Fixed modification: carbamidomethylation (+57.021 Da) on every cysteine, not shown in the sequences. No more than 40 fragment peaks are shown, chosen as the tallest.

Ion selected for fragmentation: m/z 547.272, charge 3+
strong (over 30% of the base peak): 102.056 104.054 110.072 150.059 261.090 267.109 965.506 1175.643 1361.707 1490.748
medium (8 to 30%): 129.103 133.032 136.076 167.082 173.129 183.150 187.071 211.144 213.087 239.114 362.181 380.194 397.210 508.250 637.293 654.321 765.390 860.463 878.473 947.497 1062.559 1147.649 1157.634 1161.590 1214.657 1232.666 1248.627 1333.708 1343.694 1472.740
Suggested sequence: HELQEKLSPLGEEM - very strong
Calculated monoisotopic mass: 1638.7923 Da
Explained intensity: 85%
Bond coverage: 12 of 13
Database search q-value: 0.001
Taxon: Homo sapiens
Order taken from the database: H1-E2
Assigned peaks: y1 150.059; y2-H2O 261.090; Imm-E 102.056; b12 1361.707; Imm-H 110.072; b2 267.109; b8 965.506; b13 1490.748; Imm-M 104.054; b10 1175.643; a10 1147.649; b11 1232.666; int PL-CO 183.150; b5 637.293; int GE 187.071; b12-H2O 1343.694; b8-H2O 947.497; b4 508.250; b7-H2O 860.463; int PL 211.144; b7 878.473; a12 1333.708; b9 1062.559; b13-H2O 1472.740; b11-H2O 1214.657; a2 239.114; int PLGE 397.210; b3-H2O 362.181; b3 380.194; b10-H2O 1157.634; b6 765.390

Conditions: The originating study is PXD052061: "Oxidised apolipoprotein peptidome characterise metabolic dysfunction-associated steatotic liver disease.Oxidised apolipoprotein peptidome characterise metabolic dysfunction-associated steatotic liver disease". The sample derives from Homo sapiens. The sample: material: serum. Enzyme field: none; sample not digested. Measurements were performed with Q Exactive as the instrument.